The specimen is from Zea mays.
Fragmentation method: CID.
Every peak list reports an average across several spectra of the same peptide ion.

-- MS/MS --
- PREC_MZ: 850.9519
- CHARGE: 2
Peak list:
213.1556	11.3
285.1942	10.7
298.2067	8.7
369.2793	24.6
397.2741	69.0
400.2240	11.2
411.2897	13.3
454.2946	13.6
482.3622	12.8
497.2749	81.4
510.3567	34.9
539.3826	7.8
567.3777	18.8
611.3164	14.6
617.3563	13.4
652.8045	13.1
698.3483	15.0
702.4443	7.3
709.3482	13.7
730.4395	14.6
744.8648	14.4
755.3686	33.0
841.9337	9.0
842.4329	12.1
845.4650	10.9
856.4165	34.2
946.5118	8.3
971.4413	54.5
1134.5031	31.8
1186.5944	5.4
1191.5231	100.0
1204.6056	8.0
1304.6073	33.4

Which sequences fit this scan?
IVALLGYDTGSNPPQR (99%)

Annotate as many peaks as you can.
213.16 b(2), 298.21 int(ALL), 369.28 a(4), 397.27 b(4), 400.22 y(3), 482.36 a(5), 497.27 y(4), 510.36 b(5), 539.38 a(6), 567.38 b(6), 611.32 y(5), 652.80 y(12)^2, 698.35 y(6), 702.44 a(7), 709.35 y(13)^2, 730.44 b(7), 744.86 y(14)^2, 755.37 y(7), 841.93 precursor-H2O^2, 842.43 precursor-NH3^2, 845.47 b(8), 856.42 y(8), 946.51 b(9), 971.44 y(9), 1134.50 y(10), 1186.59 b(12)-H2O, 1191.52 y(11), 1204.61 b(12), 1304.61 y(12)

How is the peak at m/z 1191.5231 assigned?
It is y(11) at m/z 1191.5231: the last 11 residues (GYDTGSNPPQR), charge 1+.

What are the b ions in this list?
b2, b4, b5, b6, b7, b8, b9 and b12.

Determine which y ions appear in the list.
y3, y4, y5, y6, y7, y8, y9, y10, y11, y12, y13 and y14.